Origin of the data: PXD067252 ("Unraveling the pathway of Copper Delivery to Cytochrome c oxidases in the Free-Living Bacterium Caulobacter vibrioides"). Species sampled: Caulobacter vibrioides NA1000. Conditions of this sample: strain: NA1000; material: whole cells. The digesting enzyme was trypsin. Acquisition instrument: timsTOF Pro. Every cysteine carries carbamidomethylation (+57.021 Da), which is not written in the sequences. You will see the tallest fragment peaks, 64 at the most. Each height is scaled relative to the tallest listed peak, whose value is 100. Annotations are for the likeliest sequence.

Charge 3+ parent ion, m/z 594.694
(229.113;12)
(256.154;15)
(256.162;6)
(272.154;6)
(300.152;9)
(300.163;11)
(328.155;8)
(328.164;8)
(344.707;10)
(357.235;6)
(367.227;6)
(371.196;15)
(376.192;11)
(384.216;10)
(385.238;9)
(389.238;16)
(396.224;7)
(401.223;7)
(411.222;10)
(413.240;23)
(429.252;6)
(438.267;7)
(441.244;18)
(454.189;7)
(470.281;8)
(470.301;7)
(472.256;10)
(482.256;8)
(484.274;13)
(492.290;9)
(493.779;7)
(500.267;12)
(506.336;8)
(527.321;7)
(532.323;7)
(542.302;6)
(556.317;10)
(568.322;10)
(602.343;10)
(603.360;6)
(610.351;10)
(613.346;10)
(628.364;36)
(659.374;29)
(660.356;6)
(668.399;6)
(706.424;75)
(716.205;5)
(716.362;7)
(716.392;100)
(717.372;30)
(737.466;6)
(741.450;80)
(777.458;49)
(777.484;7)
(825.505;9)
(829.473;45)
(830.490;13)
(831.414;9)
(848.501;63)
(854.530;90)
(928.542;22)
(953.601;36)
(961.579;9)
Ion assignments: 256.16 (internal AAI), 300.15 (internal LAD), 389.24 (y3), 413.24 (internal LADL), 602.34 (y6), 610.35 (b6-H2O), 628.36 (b6), 659.37 (y7), 716.39 (y8), 741.45 (b7), 829.47 (y9), 854.53 (b8), 928.54 (y10), 953.60 (b9)
Peptide call: KISLADLIVLGGAAAIEK
Reliability: good, 90%
PTMs: none
Molecular formula: C81H144N20O24
Theoretical neutral mass: 1781.0662 Da
Share of listed intensity explained: 45%
Cleavages seen: 8 of 17
Taxon: Caulobacter vibrioides
Precursor neutral mass: 1781.060 Da
Order taken from the database: K1-D6, I16-K18